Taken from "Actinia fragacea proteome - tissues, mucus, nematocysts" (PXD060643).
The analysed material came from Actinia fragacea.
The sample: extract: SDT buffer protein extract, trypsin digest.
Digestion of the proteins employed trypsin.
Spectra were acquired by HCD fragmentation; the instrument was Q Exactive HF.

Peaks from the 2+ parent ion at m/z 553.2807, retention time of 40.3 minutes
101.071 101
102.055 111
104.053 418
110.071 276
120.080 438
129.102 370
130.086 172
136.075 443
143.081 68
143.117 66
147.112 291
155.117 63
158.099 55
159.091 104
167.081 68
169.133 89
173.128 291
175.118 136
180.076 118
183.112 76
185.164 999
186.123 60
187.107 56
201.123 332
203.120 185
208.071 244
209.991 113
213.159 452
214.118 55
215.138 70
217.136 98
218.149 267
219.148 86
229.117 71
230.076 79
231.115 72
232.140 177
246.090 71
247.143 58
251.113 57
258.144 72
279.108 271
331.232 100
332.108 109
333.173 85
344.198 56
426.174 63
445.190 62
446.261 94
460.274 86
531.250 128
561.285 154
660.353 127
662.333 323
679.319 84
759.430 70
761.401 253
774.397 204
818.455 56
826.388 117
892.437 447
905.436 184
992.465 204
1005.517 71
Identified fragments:
- 147.112: y1 +K
- 218.149: y2 +A
- 333.173: y3 +D
- 446.261: y4 +L
- 561.285: y5 +D
- 660.353: y6 +V
- 774.397: y7 +N
- 905.436: y8 +M
- 992.465: y9 +S
- 201.123: b2 +LS
- 129.102: y1-H2O
- 130.086: y1-NH3
- 183.112: b2-H2O
- 173.128: a2
- 104.053: imm M
Best hit: LSMNVDLDAK, 0.99
Modifications: none
Formula: C46H80N12O17S
Precursor neutral mass: 1104.547 Da